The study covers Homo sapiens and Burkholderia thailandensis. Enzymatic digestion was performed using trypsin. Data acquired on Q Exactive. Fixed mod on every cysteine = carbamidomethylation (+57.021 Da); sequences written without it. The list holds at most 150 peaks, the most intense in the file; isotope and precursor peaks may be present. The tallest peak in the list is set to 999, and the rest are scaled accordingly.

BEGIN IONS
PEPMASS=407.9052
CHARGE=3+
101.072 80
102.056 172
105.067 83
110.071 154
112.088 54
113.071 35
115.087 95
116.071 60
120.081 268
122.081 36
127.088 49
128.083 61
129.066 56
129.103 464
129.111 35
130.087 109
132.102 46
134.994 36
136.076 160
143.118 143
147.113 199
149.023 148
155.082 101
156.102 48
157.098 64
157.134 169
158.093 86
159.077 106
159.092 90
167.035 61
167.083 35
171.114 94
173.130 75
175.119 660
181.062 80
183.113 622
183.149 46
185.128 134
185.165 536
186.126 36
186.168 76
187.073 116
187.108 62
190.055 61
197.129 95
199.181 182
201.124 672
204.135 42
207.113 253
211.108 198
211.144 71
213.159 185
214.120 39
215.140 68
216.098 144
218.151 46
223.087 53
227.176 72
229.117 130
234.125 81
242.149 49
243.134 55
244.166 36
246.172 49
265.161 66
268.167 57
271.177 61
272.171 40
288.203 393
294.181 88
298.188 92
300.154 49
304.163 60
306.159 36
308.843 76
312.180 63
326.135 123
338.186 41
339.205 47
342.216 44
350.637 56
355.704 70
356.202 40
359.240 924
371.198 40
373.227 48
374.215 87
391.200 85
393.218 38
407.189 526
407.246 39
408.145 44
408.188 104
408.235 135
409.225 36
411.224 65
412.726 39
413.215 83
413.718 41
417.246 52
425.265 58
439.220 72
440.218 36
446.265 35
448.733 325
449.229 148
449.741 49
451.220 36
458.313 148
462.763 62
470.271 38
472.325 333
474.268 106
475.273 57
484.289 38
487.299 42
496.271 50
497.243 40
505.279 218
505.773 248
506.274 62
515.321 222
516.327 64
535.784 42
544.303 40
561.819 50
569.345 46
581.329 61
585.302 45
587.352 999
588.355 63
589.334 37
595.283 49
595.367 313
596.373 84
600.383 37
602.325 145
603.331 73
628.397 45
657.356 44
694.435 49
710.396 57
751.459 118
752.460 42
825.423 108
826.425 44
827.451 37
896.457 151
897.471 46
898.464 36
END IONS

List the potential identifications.
VLIADDHALVR
Chance of being right: 0.95

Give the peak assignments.
y1 = 175.119, y4 = 458.313, y5 = 595.367, y5 2+ = 298.188, y6 = 710.396, y6 2+ = 355.704, y7 = 825.423, y7 2+ = 413.215, y8 = 896.457, y8 2+ = 448.733, y9 2+ = 505.279, y10 2+ = 561.819, b2 = 213.159, y1-NH3 = 158.093, y8-NH3 2+ = 440.218, y9-H2O 2+ = 496.271, a2 = 185.165, int. IAD = 300.154, Imm-H = 110.071, Imm-R-NH3 = 112.088, a2 isotope = 186.168, y6 2+ isotope = 356.202, y7 2+ isotope = 413.718, y5 isotope = 596.373, y7 isotope = 826.425